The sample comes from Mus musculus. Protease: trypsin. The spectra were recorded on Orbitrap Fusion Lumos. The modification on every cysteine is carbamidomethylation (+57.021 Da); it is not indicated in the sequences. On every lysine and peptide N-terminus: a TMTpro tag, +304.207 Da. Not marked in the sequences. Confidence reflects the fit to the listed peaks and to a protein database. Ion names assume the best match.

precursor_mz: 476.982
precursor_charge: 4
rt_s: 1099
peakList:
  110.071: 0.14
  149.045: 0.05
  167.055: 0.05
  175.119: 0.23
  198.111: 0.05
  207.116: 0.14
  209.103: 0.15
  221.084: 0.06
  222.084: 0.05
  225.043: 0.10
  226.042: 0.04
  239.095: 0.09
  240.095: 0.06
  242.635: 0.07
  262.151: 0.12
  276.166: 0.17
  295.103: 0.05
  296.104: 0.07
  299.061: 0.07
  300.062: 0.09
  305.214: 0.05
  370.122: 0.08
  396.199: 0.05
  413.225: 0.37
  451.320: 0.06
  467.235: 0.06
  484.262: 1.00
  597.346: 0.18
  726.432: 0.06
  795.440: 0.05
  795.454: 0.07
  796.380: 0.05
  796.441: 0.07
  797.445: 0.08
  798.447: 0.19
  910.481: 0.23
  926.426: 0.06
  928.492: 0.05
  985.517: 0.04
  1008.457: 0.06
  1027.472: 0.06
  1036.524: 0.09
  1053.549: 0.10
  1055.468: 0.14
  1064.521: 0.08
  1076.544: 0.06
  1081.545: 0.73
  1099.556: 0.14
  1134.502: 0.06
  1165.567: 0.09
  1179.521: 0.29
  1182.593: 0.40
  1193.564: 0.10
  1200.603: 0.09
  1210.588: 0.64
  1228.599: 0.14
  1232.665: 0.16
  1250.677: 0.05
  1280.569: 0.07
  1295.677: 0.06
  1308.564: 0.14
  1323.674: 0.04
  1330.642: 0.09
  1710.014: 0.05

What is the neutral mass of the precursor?
The m/z less the proton mass (1.00728), all multiplied by 4, is 1903.899 Da.

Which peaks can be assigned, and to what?
y1 +R (175.119), y2 +T (276.166), y3 +H (413.225), y3++ (207.116), y4 +A (484.262), y4++ (242.635), y5 +I (597.346), b3 +RHQ (726.432), b5 +S[Phospho]D (1008.457), b7 +GN (1179.521), b8 +E (1308.564), y3-NH3 (396.199), y3-H2O++ (198.111), y4-NH3 (467.235), b4-H3PO4 (795.454), b5-H3PO4 (910.481), b7-H3PO4 (1081.545), b8-H3PO4 (1210.588), b9-H3PO4 (1323.674), a8 (1280.569), internal AH (209.103), Imm-H (110.071), intact tag (305.214)

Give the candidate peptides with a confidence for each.
RHQS[Phospho]DGNEIAHTR
Certainty: 0.99
Not ruled out: none in contention

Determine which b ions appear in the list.
b3, b5, b7 and b8.